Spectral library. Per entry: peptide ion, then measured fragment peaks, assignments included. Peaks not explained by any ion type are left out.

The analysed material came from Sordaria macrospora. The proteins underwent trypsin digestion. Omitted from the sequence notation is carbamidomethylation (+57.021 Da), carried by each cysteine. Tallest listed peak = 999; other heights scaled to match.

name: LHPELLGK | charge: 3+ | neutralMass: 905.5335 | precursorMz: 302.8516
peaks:
70.065|96 "Imm-P"; 84.045|39 "Imm-E-H2O"; 84.081|202 "Imm-K-NH3"; 86.097|999 "Imm-L/I"; 101.108|15 "Imm-K"; 102.055|11 "Imm-E"; 110.071|90 "Imm-H"; 129.102|259 "y1-H2O"
130.086|112 "y1-NH3"; 147.113|187 "y1"; 159.112|16 "y3++"; 186.124|105 "y2-H2O"; 187.107|60 "y2-NH3"; 199.108|26 "internal PE-CO"; 204.134|487 "y2"; 223.155|52 "a2"
227.102|120 "internal PE"; 235.119|23 "internal HP"; 251.149|542 "b2"; 317.218|232 "y3"; 322.176|55 "internal PEL-H2O"; 330.193|33 "b3-H2O"; 340.186|68 "internal PEL"; 348.202|20 "b3"
430.303|14 "y4"; 477.246|195 "b4"; 562.330|26 "a5"; 572.316|14 "b5-H2O"; 590.330|72 "b5"
$$$$
Match confidence: near certain

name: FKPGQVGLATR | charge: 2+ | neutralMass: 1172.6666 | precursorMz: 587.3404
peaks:
84.081|49 "Imm-K-NH3"; 86.097|28 "Imm-L/I"; 101.071|22 "Imm-Q"; 120.081|46 "Imm-F"; 155.081|20 "internal PG"; 175.119|23 "y1"; 259.143|27 "b2-NH3"; 276.170|154 "b2"
283.140|78 "internal PGQ"; 347.204|21 "y3"; 382.206|33 "internal PGQV"; 441.246|13 "b9-NH3++"; 449.758|204 "b9++"; 513.802|33 "y10++"; 517.308|130 "y5"; 616.375|86 "y6"
744.436|44 "y7"; 801.459|109 "y8"; 881.488|28 "b9-NH3"; 898.510|999 "b9"
$$$$
Match confidence: near certain

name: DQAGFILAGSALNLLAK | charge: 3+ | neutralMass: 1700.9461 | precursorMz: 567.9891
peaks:
120.078|225 "Imm-F"; 129.066|64 "internal AG"; 129.102|78 "y1-H2O"; 131.081|50 "internal SA-CO"; 141.065|23 "internal SA-H2O"; 147.113|60 "y1"; 157.133|53 "internal LA-CO"; 159.077|27 "internal SA"
185.128|62 "internal LA"; 200.140|47 "y2-H2O"; 216.098|95 "a2"; 218.150|233 "y2"; 226.083|56 "b2-H2O"; 227.065|56 "b2-NH3"; 228.134|176 "internal LN"; 242.152|39 "internal LAG"
244.092|459 "b2"; 276.134|237 "internal AGF"; 287.133|26 "a3"; 299.172|55 "internal ALN"; 315.130|56 "b3"; 318.181|101 "internal GFI"; 331.231|213 "y3"; 341.218|184 "internal LNL"
355.124|71 "b4-NH3"; 372.151|112 "b4"; 389.218|175 "internal AGFI"; 412.253|109 "internal ALNL"; 444.316|125 "y4"; 491.224|161 "a5"; 502.190|142 "b5-NH3"; 519.220|394 "b5"
558.362|443 "y5"; 604.309|64 "a6"; 614.290|74 "b6-H2O"; 615.278|50 "b6-NH3"; 632.301|591 "b6"; 671.445|565 "y6"; 727.377|58 "b7-H2O"; 728.364|51 "b7-NH3"
742.481|333 "y7"; 745.393|240 "b7"; 829.519|286 "y8"; 868.520|219 "y9-H2O"; 886.538|999 "y9"; 939.568|244 "y10-H2O"; 957.568|558 "y10"; 1070.657|144 "y11"
$$$$
Match confidence: near certain